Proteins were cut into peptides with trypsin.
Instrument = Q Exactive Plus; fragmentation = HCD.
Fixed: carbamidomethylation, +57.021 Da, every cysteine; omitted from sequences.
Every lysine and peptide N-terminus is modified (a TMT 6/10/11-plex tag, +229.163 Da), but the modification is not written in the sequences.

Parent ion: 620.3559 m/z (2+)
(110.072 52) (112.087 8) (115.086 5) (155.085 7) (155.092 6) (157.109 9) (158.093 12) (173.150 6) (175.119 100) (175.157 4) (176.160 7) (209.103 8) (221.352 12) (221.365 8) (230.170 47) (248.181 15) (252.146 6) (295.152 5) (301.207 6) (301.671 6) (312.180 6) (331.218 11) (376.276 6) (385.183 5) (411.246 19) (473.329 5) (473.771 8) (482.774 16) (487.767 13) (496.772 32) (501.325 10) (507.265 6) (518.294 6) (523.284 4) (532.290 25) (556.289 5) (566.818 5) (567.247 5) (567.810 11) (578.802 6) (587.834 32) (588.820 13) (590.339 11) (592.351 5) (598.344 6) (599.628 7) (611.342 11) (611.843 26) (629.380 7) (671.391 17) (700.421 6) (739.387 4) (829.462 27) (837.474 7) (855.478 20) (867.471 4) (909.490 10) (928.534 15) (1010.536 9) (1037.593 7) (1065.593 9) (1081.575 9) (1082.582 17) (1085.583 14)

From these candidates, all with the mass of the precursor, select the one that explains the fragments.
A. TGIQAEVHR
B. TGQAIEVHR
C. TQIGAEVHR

A, peptide TGIQAEVHR. Matches among the b and y ions: 12 for A, 9 for B and 10 for C.

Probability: 0.99
Labelled peaks: {"110.072": "imm. H", "112.087": "imm. R-NH3", "157.109": "y1-H2O", "158.093": "y1-NH3", "175.119": "y1", "230.170": "intact tag", "295.152": "y2-NH3", "312.180": "y2", "331.218": "b1", "411.246": "y3", "473.329": "a3", "501.325": "b3", "611.843": "p-NH3²⁺", "629.380": "b4", "700.421": "b5", "739.387": "y6", "829.462": "b6", "909.490": "y8", "928.534": "b7", "1037.593": "a8", "1065.593": "b8"}